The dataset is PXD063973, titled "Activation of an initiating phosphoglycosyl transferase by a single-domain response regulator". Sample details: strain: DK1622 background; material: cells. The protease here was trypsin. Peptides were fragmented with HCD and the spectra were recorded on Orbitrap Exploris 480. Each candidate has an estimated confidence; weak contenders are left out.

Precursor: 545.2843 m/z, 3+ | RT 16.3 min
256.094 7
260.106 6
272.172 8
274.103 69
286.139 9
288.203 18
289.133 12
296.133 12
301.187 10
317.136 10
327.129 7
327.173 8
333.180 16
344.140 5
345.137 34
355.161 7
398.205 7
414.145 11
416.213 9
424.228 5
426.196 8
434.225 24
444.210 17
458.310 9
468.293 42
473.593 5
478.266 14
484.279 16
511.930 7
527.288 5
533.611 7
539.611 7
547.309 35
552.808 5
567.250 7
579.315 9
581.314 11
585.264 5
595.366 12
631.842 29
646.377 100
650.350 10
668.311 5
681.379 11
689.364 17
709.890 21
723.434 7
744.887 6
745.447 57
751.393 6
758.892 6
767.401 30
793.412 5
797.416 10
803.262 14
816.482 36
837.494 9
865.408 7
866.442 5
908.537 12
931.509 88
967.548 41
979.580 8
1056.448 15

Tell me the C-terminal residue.
Arginine (R)

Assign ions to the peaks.
458.310 is y4+; 595.366 is y5+ +H; 723.434 is y6+ +Q; 967.548 is y8+ +PF; 484.279 is y8++; 552.808 is y9++ +H; 581.314 is y10++ +G; 631.842 is y11++ +T; 681.379 is y12++ +V; 709.890 is y13++ +G; 473.593 is y13+++; 256.094 is b3-NH3+; 355.161 is b4-NH3+; 539.611 is p-NH3+++

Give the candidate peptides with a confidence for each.
TNGVTGHPFQHALVR
Assignment confidence: 0.90